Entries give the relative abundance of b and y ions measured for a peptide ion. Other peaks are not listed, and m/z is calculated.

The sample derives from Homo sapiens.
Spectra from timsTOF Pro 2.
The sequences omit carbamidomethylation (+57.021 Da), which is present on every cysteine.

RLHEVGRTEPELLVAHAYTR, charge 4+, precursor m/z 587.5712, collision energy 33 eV
268.651 : 0.17 [b4(2+)]
276.167 : 0.14 [y2]
324.167 : 0.19 [y5(2+)]
346.696 : 0.14 [b6(2+)]
359.685 : 0.19 [y6(2+)]
407.251 : 0.07 [b3]
409.219 : 0.13 [y7(2+)]
424.746 : 0.16 [b7(2+)]
439.230 : 0.27 [y3]
475.270 : 0.05 [b8(2+)]
510.267 : 1.00 [y4]
522.303 : 0.25 [y9(2+)]
536.294 : 0.14 [b4]
539.791 : 0.32 [b9(2+)]
586.825 : 0.07 [y10(2+)]
588.318 : 0.16 [b10(2+)]
635.351 : 0.20 [y11(2+)]
635.362 : 0.14 [b5]
647.326 : 0.35 [y5]
652.839 : 0.72 [b11(2+)]
692.384 : 0.06 [b6]
709.381 : 0.37 [b12(2+)]
718.363 : 0.50 [y6]
765.923 : 0.51 [b13(2+)]
815.457 : 0.26 [b14(2+)]
817.432 : 0.18 [y7]
850.976 : 0.07 [b15(2+)]
930.516 : 0.09 [y8]
1043.600 : 0.07 [y9]
1269.695 : 0.07 [y11]

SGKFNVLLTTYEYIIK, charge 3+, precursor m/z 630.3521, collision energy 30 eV
465.253 : 0.46 [y7(2+)]
633.336 : 0.74 [b6]
665.387 : 0.30 [y5]
746.420 : 1.00 [b7]
828.450 : 0.40 [y6]
859.504 : 0.29 [b8]
929.498 : 0.32 [y7]
1030.546 : 0.52 [y8]
1143.630 : 0.26 [y9]

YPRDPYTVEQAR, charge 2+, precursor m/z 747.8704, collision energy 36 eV
374.215 : 0.69 [y3]
417.224 : 0.41 [b3]
532.251 : 1.00 [b4]
602.326 : 0.34 [y5]
629.304 : 0.25 [b5]
703.373 : 0.63 [y6]
866.437 : 0.67 [y7]
893.415 : 0.86 [b7]
963.489 : 0.79 [y8]
992.484 : 0.37 [b8]
1078.516 : 0.54 [y9]
1121.526 : 0.30 [b9]
1249.585 : 0.23 [b10]

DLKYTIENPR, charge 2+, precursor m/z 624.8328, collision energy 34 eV
386.215 : 0.16 [y3]
515.257 : 0.42 [y4]
520.277 : 0.54 [b4]
628.341 : 0.63 [y5]
729.389 : 0.67 [y6]
892.452 : 1.00 [y7]
1020.547 : 0.15 [y8]